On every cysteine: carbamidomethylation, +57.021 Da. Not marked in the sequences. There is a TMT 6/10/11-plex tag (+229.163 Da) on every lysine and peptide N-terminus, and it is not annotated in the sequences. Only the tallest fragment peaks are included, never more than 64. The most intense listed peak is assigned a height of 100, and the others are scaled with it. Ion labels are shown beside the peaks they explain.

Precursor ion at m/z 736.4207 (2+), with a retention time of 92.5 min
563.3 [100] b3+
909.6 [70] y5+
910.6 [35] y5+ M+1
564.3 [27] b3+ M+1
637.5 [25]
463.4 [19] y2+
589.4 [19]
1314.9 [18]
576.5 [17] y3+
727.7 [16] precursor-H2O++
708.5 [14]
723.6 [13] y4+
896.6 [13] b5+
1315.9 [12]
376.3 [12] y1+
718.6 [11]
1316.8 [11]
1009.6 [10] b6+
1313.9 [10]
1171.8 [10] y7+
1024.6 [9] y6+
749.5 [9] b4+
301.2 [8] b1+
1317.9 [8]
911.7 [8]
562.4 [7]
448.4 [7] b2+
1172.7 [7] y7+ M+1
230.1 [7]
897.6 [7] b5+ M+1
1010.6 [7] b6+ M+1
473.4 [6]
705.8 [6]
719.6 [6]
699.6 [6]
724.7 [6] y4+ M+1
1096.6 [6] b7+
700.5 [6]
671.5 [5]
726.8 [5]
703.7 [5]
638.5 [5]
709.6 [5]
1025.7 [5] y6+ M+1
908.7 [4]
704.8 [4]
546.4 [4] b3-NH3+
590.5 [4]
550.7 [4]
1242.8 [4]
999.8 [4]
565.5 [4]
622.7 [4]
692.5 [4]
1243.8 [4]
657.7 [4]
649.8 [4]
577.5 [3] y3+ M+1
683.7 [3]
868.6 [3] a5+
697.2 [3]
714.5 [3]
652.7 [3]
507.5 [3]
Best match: AFDWFLSK
Confidence: 99%
Not ruled out: -
Precursor mass error: -0.6 ppm; Explained intensity: 61%; Cleavages seen: 7 of 7; Residues whose order the peaks leave open: none

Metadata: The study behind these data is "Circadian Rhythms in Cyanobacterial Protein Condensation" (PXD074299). The material is from Synechococcus elongatus PCC 7942 = FACHB-805. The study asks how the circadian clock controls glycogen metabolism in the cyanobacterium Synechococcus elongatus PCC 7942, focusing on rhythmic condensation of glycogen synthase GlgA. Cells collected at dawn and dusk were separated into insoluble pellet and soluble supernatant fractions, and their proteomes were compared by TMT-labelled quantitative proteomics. Experimental condition: strain: PCC 7942; time: dusk; extract: insoluble pellet fraction. Protein digestion was performed with trypsin. MS instrument: Orbitrap Fusion Lumos | fragmentation: CID. MS2 resolution: low (0.5 m/z tolerance).